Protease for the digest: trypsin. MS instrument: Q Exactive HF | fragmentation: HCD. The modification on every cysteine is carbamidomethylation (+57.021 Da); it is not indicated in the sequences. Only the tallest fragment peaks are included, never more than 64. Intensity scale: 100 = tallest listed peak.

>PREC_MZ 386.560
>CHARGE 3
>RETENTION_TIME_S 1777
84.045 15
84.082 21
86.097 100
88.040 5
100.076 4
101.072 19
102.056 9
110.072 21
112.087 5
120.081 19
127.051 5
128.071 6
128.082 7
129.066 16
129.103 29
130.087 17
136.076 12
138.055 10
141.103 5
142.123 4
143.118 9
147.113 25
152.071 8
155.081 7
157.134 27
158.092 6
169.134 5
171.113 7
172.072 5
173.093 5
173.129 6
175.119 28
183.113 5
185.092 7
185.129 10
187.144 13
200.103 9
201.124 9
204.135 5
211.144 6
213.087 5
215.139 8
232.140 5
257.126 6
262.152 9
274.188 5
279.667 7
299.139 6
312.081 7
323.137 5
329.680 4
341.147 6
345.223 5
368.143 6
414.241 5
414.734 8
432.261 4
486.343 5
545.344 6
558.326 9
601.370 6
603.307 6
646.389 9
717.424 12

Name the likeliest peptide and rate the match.
LAGAQATIERK, probability 99%

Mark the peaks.
imm E-H2O at 84.045; imm K-NH3 at 84.082; imm L/I at 86.097; imm Q at 101.072; imm E at 102.056; imm R-NH3 at 112.087; y1-H2O at 129.103; y1-NH3 at 130.087; y1 at 147.113; a2 at 157.134; b2 at 185.129; int AGA at 200.103; int GAQ at 257.126; y3-H2O at 414.241; y7-NH3^2 at 414.734; y3 at 432.261; y4 at 545.344; y5 at 646.389; y6 at 717.424